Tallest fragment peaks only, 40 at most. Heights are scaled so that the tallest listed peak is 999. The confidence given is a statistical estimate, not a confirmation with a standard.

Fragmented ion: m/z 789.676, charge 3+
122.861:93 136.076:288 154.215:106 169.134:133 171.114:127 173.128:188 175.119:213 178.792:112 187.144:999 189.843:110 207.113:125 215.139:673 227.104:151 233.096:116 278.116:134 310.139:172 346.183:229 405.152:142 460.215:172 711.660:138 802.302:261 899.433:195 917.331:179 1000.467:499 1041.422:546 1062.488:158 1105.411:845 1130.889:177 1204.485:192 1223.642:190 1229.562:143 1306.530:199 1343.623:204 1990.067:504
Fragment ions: 175.12 is y1 +R; 802.30 is y6; 917.33 is y7 +D; 1105.41 is y9 +ST; 1204.49 is y10 +V; 215.14 is b2 +TI; 346.18 is b3 +M; 1062.49 is b9; 460.22 is y4-CH4SO; 187.14 is a2; 227.10 is PE internal; 278.12 is NY internal; 136.08 is Y immonium
Rank 1: TIMVNYNPETVSTDYDM[Oxidation]SDR
Reliability: 90%
Modifications: oxidation on M17; Molecular formula: C98H151N25O39S2; Monoisotopic mass: 2366.0042 Da; Explained intensity: 52%; Bonds covered: 8 of 19; Stretches of unproven order: T1-I2, V4-E9, S12-T13, Y15-D19

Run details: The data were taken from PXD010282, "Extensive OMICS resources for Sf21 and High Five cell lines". Species listed for the study: Spodoptera frugiperda and Trichoplusia ni. Sample details: strain: High Five; material: cells; extract: tryptic peptides, high pH reversed-phase prefractionated; method: MaxQuant Andromeda peak list, HCD FTMS. The proteins were cleaved with trypsin. Where isotope peaks gave a fragment's charge, it was converted to its singly charged m/z.